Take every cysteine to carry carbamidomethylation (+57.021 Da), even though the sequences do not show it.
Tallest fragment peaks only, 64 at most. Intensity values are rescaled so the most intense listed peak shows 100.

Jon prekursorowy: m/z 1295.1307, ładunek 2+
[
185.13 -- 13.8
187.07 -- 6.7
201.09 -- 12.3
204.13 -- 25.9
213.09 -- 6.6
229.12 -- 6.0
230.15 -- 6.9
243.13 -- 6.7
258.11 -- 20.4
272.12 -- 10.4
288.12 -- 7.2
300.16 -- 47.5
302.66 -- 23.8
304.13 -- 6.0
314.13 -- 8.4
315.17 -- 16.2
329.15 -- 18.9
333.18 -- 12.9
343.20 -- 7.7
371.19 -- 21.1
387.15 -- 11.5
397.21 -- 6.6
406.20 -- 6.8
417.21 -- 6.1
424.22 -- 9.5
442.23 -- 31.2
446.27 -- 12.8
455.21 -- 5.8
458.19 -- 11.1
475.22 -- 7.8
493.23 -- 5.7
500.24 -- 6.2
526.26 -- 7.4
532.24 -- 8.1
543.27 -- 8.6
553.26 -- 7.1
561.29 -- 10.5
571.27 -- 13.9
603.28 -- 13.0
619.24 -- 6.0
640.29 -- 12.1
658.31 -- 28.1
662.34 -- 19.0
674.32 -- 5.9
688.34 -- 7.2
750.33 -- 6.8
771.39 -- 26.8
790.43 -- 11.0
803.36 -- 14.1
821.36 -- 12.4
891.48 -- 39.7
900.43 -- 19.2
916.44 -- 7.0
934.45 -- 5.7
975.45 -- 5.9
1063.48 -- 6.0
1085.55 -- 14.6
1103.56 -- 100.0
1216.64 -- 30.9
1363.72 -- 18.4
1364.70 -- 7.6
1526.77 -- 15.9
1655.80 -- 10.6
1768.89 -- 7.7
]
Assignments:
  204.13 y2 +GK
  333.18 y3 +E
  446.27 y4 +I
  561.29 y5 +D
  662.34 y6 +T
  790.43 y7 +K
  891.48 y8 +T
  1103.56 y10 +PD
  1216.64 y11 +L
  1363.72 y12 +F
  1526.77 y13 +Y
  1655.80 y14 +E
  1768.89 y15 +L
  185.13 b2 +AL
  300.16 b3 +D
  371.19 b4 +A
  442.23 b5 +A
  571.27 b6 +E
  658.31 b7 +S
  821.36 b8 +Y
  934.45 b9 +L
  1063.48 b10 +E
  315.17 y3-H2O
  543.27 y5-H2O
  1085.55 y10-H2O
  424.22 b5-H2O
  553.26 b6-H2O
  640.29 b7-H2O
  803.36 b8-H2O
  916.44 b9-H2O
  343.20 a4
  187.07 int DA
  201.09 int AE
  213.09 int PD
  229.12 int LD
  230.15 int TK
  243.13 int LE
  258.11 int DAA
  272.12 int AAE
  288.12 int AES
  314.13 int PDT
  387.15 int DAAE
  406.20 int YLE
  493.23 int ESYL
Rank 1: ALDAAESYLEYFLPDTKTDIEGK - 0.99
Elemental formula: C117H177N25O41; Share of listed intensity explained: 77%; Bonds covered: 19 of 22; Organism: Echinococcus multilocularis; Residues the ladder does not order: A1-L2, P14-D15, G22-K23

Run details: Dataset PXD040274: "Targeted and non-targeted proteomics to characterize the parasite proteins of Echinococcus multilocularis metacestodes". Species: Echinococcus multilocularis. Experimental condition: material: metacestode vesicle tissue; method: nanoLC C18, Q Exactive, data-dependent label-free. Proteins were digested with trypsin. Fragmentation used: HCD.